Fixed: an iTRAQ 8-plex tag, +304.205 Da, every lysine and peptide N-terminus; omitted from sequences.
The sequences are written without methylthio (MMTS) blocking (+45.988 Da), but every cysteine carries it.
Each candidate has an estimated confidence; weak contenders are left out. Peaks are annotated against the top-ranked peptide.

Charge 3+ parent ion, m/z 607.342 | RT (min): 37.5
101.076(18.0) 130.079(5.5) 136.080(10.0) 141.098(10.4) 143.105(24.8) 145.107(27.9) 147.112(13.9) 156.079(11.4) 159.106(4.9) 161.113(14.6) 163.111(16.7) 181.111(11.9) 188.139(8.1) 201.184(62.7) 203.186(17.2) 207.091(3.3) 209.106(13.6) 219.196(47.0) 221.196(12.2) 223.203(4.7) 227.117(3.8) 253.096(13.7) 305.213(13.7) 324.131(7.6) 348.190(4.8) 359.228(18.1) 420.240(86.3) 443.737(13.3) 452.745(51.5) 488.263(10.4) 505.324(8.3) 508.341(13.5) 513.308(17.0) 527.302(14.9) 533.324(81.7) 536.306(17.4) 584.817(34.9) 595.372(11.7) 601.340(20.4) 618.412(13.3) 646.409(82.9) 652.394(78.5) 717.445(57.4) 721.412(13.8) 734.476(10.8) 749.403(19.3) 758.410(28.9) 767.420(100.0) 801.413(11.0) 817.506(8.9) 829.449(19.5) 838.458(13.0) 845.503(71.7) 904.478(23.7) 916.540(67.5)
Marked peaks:
mz,ion
508.341,y2
595.372,y3
652.394,y4
767.420,y5
904.478,y6
452.745,y6(2+)
488.263,y7(2+)
420.240,b1
533.324,b2
646.409,b3
717.445,b4
845.503,b5
916.540,b6
527.302,b7(2+)
584.817,b8(2+)
749.403,y5-18
443.737,y6-18(2+)
505.324,a2
618.412,a3
817.506,a5
601.340,parent-18(3+)
209.106,internal AH
324.131,internal AHN[Deamidated]
305.213,intact tag
Assignment: DLIAQAHN[Deamidated]GSGK - secure, 99%
PTMs: deamidation on N8 | Formula: C64[13C]14H130N22[15N]2O25 | Explained intensity: 65% | Bonds covered: 10 of 11 | Observed mass: 1819.004 Da | Order not fixed by the main ion series: G11-K12

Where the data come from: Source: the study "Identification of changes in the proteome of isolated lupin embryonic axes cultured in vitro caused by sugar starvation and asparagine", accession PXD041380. The study covers Lupinus albus and Lupinus mutabilis. Cleaved with trypsin. Source instrument: Q Exactive.